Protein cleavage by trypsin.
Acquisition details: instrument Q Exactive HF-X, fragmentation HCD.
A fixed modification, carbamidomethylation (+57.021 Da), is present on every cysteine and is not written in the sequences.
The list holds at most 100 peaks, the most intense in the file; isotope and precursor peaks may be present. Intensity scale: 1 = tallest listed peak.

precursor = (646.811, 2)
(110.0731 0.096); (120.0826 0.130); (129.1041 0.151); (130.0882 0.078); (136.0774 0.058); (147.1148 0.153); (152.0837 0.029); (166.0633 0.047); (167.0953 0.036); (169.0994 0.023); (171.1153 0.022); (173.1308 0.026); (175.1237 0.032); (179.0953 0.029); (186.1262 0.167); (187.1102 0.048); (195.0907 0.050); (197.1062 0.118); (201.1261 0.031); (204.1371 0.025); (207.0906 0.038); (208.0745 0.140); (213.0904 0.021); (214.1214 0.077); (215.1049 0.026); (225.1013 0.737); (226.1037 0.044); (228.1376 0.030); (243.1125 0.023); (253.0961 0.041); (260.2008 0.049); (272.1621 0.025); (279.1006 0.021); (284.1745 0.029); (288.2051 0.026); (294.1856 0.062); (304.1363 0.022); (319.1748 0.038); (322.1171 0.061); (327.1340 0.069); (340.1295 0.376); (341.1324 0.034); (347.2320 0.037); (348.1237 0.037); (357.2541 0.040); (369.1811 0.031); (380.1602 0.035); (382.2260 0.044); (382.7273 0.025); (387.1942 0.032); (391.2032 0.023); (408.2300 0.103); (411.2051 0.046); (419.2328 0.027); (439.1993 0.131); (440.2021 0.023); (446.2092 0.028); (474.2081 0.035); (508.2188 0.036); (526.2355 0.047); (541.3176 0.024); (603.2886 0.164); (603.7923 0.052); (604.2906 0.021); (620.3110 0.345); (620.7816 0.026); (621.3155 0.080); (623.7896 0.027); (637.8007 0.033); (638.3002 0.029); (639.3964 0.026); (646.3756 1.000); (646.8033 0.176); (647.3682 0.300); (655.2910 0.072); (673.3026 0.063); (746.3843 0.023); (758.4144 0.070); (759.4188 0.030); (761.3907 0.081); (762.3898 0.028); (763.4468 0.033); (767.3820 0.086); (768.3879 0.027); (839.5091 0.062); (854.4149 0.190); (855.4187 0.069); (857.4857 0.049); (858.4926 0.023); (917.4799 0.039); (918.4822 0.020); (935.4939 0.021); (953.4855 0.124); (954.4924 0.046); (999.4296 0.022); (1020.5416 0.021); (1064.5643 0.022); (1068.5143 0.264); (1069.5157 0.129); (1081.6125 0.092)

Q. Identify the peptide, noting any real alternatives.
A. SHDVSFPDNFK 0.99

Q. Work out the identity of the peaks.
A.
mz,ion
110.07,imm. H
120.08,imm. F
129.10,y1-H2O
130.09,y1-NH3
147.11,y1
169.10,int. VS-H2O
187.11,int. VS
197.11,a2
207.09,b2-H2O
213.09,int. PD
215.10,int. DV
225.10,b2
226.10,b2 isotope
253.10,int. HD
294.19,y2
322.12,b3-H2O
327.13,int. PDN
340.13,b3
341.13,b3 isotope
391.20,y3-NH3
408.23,y3
411.21,a4
439.20,b4
440.20,b4 isotope
474.21,int. FPDN
508.22,b5-H2O
526.24,b5
603.29,y10++
603.79,y10++ isotope
604.29,y10++ 2nd isotope
620.31,y5
621.32,y5 isotope
637.80,p-H2O++
638.30,p-H2O++ isotope
646.80,p++
655.29,b6-H2O
673.30,b6
767.38,y6
768.39,y6 isotope
854.41,y7
855.42,y7 isotope
953.49,y8
954.49,y8 isotope
999.43,b9
1068.51,y9
1069.52,y9 isotope

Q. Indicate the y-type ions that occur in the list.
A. y1, y2, y3, y5, y6, y7, y8, y9 and y10.

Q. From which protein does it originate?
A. Nucleoid-associated protein (RAK27_17020, A0AAW9JXP6, Carnobacterium maltaromaticum), residues 276 to 286.